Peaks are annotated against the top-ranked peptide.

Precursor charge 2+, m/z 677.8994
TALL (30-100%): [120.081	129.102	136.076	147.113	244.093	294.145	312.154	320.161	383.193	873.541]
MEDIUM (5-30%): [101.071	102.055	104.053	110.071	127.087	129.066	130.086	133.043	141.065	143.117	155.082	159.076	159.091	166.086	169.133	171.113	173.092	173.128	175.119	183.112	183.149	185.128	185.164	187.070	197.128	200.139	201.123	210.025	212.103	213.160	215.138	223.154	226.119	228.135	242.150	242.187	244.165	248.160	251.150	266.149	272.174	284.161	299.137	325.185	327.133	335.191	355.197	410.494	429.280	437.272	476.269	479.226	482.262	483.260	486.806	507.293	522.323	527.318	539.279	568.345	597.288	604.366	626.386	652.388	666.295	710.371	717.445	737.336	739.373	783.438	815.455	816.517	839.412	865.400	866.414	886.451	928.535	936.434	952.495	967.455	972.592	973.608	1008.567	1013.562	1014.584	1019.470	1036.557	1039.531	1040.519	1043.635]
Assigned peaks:
* 101.07 = immonium Q
* 102.06 = immonium E
* 129.10 = y1-H2O+
* 130.09 = y1-NH3+
* 147.11 = y1+
* 228.14 = int AVG
* 248.16 = y2+
* 284.16 = a3+
* 294.15 = b3-H2O+
* 312.15 = b3+
* 355.20 = a4+
* 383.19 = b4+
* 437.27 = y8++
* 476.27 = y4+
* 482.26 = b5+
* 486.81 = y9++
* 522.32 = y10++
* 539.28 = b6+
* 604.37 = y5+
* 717.45 = y6+
* 816.52 = y7+
* 873.54 = y8+
* 972.59 = y9+
* 1008.57 = b10+
* 1043.64 = y10+
Rank 1: (pyro)-QTVAVGVIKEVTK
Assignment confidence: 99%
Mods: cyclisation to pyroglutamate on the N-terminus
Chemical formula: C61H107N15O19
Error: -1.9 ppm
Share of listed intensity explained: 41%
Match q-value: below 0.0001
Measured neutral mass: 1353.784 Da
Order taken from the database: Q1-V3

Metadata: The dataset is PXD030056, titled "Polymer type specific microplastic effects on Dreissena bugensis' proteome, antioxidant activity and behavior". organism=Dreissena rostriformis bugensis. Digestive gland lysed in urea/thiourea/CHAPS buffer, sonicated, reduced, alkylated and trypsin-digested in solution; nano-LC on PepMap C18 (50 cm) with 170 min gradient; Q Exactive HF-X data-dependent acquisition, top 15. The sample: material: digestive gland. The proteins underwent trypsin digestion. MS/MS acquired on Q Exactive HF-X.